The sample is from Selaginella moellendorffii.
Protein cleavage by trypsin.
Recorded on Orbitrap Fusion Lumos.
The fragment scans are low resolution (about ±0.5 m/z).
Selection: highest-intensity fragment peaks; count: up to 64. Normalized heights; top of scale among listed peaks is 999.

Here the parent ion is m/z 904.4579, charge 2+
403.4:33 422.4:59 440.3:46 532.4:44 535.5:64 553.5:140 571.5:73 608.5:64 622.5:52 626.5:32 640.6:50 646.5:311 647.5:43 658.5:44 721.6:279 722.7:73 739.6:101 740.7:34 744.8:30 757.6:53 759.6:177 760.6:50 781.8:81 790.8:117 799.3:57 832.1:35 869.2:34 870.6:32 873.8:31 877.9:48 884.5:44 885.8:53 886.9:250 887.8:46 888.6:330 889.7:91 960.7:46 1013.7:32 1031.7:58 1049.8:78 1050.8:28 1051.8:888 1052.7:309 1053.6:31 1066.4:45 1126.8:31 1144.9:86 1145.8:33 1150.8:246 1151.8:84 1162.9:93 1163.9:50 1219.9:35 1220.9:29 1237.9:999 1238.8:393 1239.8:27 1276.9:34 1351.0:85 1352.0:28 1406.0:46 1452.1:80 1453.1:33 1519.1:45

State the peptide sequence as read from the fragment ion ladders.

Precursor m/z 904.4579, charge 2+, neutral mass 1806.901 Da.

y series, read from the C-terminus, beginning at water plus a proton (19.018):
y ion 403.4: +384.4 = a gap, left open
y ion 532.4: +129.0 = E
y ion 646.5: +114.1 = N
y ion 759.6: +113.1 = L/I
y ion 888.6: +129.0 = E
y ion 1051.8: +163.2 = Y
y ion 1150.8: +99.0 = V
y ion 1237.9: +87.1 = S
y ion 1351.0: +113.1 = L/I
y ion 1452.1: +101.1 = T
The last y ion falls 355.8 short of MH+, which corresponds to a gap, left open

b series, N-terminal end first, starting from the mass of a proton (1.007):
b ion 571.5: +570.5 = a gap, left open
b ion 658.5: +87.0 = S
b ion 757.6: +99.1 = V
b ion 1049.8: +292.2 = a gap, perhaps E + Y
b ion 1162.9: +113.1 = L/I
b ion 1276.9: +114.0 = N
b ion 1406.0: +129.1 = E
b ion 1519.1: +113.1 = L/I
The last b ion falls 270.8 short of MH+ minus water, which corresponds to a gap, perhaps D + R

Putting the steps together: (355.8 Da)TLSVYELNEL(270.8 Da). This is not a full sequence. Mass does not tell L from I, so L stands for either.

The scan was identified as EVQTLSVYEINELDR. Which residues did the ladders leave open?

Gap 355.8 -> EVQ (356.170)
Gap 270.8 -> DR (271.128)
Total: 1806.900 Da calculated, 1806.901 Da from the precursor.

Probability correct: 99%
Identified fragments:
mz,ion
403.4,y3
532.4,y4
553.5,b5-18
571.5,b5
640.6,b6-18
646.5,y5
647.5,y5 isotope
658.5,b6
739.6,b7-18
757.6,b7
759.6,y6
760.6,y6 isotope
781.8,y13-18^2
790.8,y13^2
870.6,y7-18
888.6,y7
889.7,y7 isotope
1031.7,b9-18
1049.8,b9
1050.8,b9 isotope
1051.8,y8
1052.7,y8 isotope
1144.9,b10-18
1150.8,y9
1151.8,y9 isotope
1162.9,b10
1163.9,b10 isotope
1237.9,y10
1238.8,y10 isotope
1276.9,b11
1351.0,y11
1352.0,y11 isotope
1406.0,b12
1452.1,y12
1453.1,y12 isotope
1519.1,b13